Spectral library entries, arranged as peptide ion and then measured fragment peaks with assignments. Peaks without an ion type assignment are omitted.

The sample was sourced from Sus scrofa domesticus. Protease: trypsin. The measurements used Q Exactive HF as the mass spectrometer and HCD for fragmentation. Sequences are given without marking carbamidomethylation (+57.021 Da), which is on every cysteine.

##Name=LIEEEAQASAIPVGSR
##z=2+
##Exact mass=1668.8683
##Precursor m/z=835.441
   m/z (Th)  I(rel) [%]         Ion
===================================
   515.2925      100.00          y5
   786.4417       48.07          y8
   857.4828       46.41          y9
   199.1807       33.01          a2
   985.5343       32.64         y10
  1056.5820       31.30         y11
   227.1753       20.36          b2
   628.3773       19.79          y6
   241.0819       14.70 int. EE-H2O
  1185.6116       14.69         y12
   699.4149       14.60          y7
   498.2658       11.31      y5-NH3
  1314.6530       11.24         y13
   370.1249       10.79 int. EEE-H2O
   243.1339       10.03     int. IE
   388.1331        9.88    int. EEE
  1443.6964        9.74         y14
   175.1189        8.94          y1
   485.2597        7.74          b4
   259.0925        7.24     int. EE
   319.1708        7.03          y3
   826.4393        5.92 parent-H2O++
   231.0974        5.40  int. EE-CO
   968.5113        5.31     y10-NH3
   201.0881        5.31     int. EA
   884.4321        5.19          b8
   200.1034        4.92     int. AQ
   356.2180        4.40          b3
   230.1143        4.14    int. ASA
//
ID confidence: 99%

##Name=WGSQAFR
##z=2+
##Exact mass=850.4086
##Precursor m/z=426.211
   m/z (Th)  I(rel) [%]         Ion
===================================
   665.3344      100.00          y6
   159.0916       68.60      imm. W
   175.1190       55.71          y1
   120.0809       49.27      imm. F
   608.3148       43.14          y5
   521.2817       19.96          y4
   393.2226       18.90          y3
   158.0921       10.31      y1-NH3
   647.3210        9.13      y6-H2O
   648.3087        8.74      y6-NH3
   322.1874        8.45          y2
   504.2555        8.08      y4-NH3
   112.0871        6.74  imm. R-NH3
   305.1622        6.68      y2-NH3
//
ID confidence: 99%